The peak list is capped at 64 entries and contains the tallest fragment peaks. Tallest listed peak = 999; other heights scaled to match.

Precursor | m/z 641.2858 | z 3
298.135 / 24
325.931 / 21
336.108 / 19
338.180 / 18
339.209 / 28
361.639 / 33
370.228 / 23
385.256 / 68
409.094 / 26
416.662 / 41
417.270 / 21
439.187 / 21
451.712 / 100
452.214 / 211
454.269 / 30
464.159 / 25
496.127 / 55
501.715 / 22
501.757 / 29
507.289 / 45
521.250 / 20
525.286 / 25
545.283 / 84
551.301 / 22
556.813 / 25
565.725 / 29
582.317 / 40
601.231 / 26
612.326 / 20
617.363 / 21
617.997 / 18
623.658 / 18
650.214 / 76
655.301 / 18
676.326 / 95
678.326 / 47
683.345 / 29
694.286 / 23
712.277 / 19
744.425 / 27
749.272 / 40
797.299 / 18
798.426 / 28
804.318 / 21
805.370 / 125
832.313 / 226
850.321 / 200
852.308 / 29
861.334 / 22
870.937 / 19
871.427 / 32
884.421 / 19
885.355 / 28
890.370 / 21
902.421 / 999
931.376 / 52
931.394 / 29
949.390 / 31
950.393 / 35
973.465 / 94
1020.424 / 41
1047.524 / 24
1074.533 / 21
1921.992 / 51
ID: C[Cysteinyl]WSPGVTVAPEMC[Carbamidomethyl]PIR 0.85
Molecular formula: C81H128N22O24S4; Matched intensity: 64%; Backbone bonds with an ion: 11 of 15
Peak identities: 385.256 (y3 +PIR); 545.283 (y4 +C[Carbamidomethyl]); 676.326 (y5 +M); 805.370 (y6 +E); 902.421 (y7 +P); 451.712 (y7 2+); 973.465 (y8 +A); 409.094 (b2 +C[Cysteinyl]W); 496.127 (b3 +S); 650.214 (b5 +PG); 749.272 (b6 +V); 850.321 (b7 +T); 949.390 (b8 +V); 1020.424 (b9 +A); 884.421 (y7-H2O); 832.313 (b7-H2O); 931.376 (b8-H2O); 454.269 (internal PGVTV); 950.393 (b8 M+1)

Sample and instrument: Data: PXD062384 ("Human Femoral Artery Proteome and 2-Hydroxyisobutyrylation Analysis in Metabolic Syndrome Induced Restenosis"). In terms of species, the sample is from Homo sapiens. Enzyme: trypsin. Instrument of acquisition: timsTOF Pro. Multiply charged fragments may be listed at their singly charged m/z, since the data were charge-deconvoluted.